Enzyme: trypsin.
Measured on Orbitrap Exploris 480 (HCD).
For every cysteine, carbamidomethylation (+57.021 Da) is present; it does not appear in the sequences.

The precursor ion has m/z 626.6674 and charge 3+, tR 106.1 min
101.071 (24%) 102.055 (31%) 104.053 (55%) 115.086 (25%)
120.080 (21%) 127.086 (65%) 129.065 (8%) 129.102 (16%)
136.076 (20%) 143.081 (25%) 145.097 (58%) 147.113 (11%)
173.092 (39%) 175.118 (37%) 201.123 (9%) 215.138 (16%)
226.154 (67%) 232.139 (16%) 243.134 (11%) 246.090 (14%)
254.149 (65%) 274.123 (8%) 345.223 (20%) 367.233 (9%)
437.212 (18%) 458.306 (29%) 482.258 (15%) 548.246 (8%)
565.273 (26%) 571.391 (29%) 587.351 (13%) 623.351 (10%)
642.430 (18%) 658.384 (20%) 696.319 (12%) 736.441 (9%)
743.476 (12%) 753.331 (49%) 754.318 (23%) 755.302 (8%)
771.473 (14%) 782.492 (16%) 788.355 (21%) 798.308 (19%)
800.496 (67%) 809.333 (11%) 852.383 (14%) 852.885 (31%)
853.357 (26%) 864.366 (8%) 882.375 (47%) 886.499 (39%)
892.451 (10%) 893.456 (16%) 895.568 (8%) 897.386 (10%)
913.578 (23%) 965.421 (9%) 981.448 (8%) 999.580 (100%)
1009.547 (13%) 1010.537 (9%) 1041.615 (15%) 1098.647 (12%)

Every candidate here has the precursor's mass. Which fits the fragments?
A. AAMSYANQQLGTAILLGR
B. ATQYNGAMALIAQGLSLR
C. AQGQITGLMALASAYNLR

A = AAMSYANQQLGTAILLGR. For the b and y ions, the match counts are 12 for A, 2 for B and 1 for C.

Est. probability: 99%
Interpreted peaks:
175.12 y1
232.14 y2
345.22 y3
458.31 y4
571.39 y5
642.43 y6
743.48 y7
800.50 y8
913.58 y9
143.08 b2
274.12 b3
965.42 b9
782.49 y8-H2O
895.57 y9-H2O
115.09 a2
101.07 immonium Q
104.05 immonium M
136.08 immonium Y